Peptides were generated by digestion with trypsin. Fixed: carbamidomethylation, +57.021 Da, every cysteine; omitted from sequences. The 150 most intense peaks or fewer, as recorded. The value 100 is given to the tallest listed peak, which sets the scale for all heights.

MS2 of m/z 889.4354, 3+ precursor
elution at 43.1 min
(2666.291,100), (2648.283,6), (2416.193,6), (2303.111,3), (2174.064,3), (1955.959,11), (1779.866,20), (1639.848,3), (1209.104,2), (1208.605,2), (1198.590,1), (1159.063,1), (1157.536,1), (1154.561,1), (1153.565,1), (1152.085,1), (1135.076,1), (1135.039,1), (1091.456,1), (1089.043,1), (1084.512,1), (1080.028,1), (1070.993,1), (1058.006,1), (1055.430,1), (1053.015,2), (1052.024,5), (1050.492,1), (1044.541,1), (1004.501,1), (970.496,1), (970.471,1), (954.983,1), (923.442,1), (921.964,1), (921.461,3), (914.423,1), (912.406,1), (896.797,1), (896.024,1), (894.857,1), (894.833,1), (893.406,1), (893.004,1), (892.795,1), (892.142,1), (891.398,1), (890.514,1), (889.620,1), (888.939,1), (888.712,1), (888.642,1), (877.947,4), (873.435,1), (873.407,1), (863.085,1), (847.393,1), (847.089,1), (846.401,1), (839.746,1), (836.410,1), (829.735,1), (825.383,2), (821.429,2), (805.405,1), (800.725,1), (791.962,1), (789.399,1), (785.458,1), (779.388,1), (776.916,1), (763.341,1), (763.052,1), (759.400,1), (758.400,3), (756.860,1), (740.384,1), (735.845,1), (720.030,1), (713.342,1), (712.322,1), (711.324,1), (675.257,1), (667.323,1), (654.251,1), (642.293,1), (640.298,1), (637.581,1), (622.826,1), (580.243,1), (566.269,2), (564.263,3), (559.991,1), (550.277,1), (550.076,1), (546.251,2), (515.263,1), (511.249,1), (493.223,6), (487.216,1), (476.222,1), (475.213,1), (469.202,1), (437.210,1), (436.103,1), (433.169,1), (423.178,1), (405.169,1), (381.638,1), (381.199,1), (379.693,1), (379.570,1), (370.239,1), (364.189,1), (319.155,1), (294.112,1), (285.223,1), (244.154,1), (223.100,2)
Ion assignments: y6 (758.400); y7 +D (873.407); y7++ (437.210); y15++ (877.947); y16++ +S (921.461); y17 +N (1955.959); y18++ +F (1052.024); y19 +A (2174.064); y20 +E (2303.111); y21 +L (2416.193); y21++ (1208.605); b3 +SYL (364.189); b4 +E (493.223); b5 +A (564.263); b6 +F (711.324); b7 +N (825.383); b8 +S (912.406); y6-H2O (740.384); b4-H2O (475.213); b5-H2O (546.251); parent (2666.291); b6 M+1 (712.322); y6 M+1 (759.400); y16++ M+1 (921.964); y21++ M+1 (1209.104)
Proposed peptide: SYLEAFNSNGNNLQLKDPTCRPK, strong, 90%
Modifications: only the fixed ones
Chemical formula: C114H180N34O38S
Explained intensity: 66%
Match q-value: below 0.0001
Taxon: Homo sapiens
Precursor neutral mass: 2665.284 Da
Order taken from the database: S1-Y2, N9-K16, P18-K23